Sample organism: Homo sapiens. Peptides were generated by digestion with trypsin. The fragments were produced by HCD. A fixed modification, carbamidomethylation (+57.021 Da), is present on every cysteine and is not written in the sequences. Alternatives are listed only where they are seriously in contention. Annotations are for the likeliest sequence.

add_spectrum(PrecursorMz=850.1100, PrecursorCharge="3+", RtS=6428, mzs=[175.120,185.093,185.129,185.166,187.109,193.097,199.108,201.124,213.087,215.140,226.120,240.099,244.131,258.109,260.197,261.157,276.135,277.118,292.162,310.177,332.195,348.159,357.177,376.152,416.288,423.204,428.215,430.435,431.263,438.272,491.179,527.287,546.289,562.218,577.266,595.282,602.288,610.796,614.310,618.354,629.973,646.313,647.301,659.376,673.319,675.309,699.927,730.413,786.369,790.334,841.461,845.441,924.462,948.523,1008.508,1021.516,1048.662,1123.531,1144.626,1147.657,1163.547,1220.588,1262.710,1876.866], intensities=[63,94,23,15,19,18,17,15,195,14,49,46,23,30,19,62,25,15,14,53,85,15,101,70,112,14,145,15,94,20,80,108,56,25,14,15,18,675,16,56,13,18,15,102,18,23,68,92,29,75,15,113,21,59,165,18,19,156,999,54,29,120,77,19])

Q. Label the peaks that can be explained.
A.
| m/z | ion |
|---|---|
| 185.093 | a2 |
| 185.129 | internal-LA |
| 213.087 | b2 |
| 244.131 | y2-NH3 |
| 261.157 | y2 |
| 332.195 | y3 |
| 376.152 | internal-PDY |
| 431.263 | y4 |
| 491.179 | internal-PDYD |
| 546.289 | y5 |
| 562.218 | internal-PDYDA |
| 602.288 | y11-NH3^2 |
| 610.796 | y11^2 |
| 646.313 | y12^2 |
| 659.376 | y6 |
| 730.413 | y7 |
| 845.441 | y8 |
| 1008.508 | y9 |
| 1123.531 | y10 |
| 1144.626 | b10 |
| 1220.588 | y11 |

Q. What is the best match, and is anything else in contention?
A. PDGEKKAYVRLAPDYDALDVANK, 0.99

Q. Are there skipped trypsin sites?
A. The chain stayed uncut after K5, K6 and R10, which makes 3.